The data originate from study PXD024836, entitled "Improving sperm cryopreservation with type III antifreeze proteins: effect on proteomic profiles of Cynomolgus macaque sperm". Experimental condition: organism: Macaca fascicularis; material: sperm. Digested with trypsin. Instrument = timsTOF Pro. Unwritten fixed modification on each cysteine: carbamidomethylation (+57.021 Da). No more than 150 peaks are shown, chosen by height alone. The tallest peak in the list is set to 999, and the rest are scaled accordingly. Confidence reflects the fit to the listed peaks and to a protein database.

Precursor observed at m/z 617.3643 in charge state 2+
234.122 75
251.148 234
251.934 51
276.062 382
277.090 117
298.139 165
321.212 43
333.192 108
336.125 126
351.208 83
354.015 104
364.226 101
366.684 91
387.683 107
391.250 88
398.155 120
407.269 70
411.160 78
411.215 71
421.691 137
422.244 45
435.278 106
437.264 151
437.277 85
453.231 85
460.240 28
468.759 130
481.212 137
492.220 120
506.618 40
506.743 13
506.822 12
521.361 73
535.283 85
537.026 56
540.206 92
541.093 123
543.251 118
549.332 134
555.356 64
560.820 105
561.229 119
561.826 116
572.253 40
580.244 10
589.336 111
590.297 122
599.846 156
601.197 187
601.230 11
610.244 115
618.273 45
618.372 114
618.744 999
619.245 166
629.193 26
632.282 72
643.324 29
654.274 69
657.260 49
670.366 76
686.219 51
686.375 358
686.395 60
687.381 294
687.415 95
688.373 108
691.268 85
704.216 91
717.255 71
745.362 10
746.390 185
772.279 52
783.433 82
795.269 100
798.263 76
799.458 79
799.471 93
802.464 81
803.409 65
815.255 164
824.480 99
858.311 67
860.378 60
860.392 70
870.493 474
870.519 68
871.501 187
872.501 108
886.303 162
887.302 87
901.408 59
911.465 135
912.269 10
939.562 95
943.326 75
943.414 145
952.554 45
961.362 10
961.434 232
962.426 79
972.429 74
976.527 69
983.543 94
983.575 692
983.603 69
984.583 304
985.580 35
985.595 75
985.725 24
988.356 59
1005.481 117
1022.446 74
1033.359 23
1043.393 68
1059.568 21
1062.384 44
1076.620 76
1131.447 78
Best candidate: LHLAIPAEITR
Conf.: secure, 99%
Mods: none
Molecular formula: C56H96N16O15
Theoretical neutral mass: 1232.7241 Da
Explained intensity: 24%
Cleavages seen: 5 of 10
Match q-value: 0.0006
Precursor neutral mass: 1232.714 Da
Interpreted peaks: 251.148 b2, 298.139 PAE internal, 364.226 b3, 560.820 y10++, 686.375 y6, 687.381 y6 M+1, 799.458 y7, 870.493 y8, 871.501 y8 M+1, 872.501 y8 M+2, 983.575 y9, 984.583 y9 M+1, 985.580 y9 M+2, 985.595 y9 M+2